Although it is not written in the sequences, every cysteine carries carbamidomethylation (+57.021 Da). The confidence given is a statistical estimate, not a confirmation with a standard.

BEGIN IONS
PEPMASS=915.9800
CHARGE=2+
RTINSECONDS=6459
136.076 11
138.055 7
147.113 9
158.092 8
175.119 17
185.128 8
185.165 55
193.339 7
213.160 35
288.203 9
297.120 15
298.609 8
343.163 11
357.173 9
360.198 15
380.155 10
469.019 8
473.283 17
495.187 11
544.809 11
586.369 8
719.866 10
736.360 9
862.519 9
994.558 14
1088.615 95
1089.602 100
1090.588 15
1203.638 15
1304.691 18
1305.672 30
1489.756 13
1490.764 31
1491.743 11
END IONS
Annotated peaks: {"175.119": "y1", "360.198": "y3", "473.283": "y4", "586.369": "y5", "862.519": "y7", "1088.615": "y9", "544.809": "y9^2", "1203.638": "y10", "1304.691": "y11", "1489.756": "y13", "213.160": "b2", "158.092": "y1-17", "185.165": "a2", "136.076": "imm Y"}
ID: VIQ[+0.9840]GQTDPEYLLLGQR - low, 60%; VIQGQ[+0.9840]TDPEYLLLGQR - very low, 30%; VIQGQTDPEYLLLGQR via the M+1 peak - very low, 5%

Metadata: Sampled organism(s): Homo sapiens. Sample conditions: material: erythroid cells differentiated from umbilical cord blood; fraction: SCX fraction 4; method: label-free, Q Exactive. Digest: trypsin. Fragmentation used: HCD.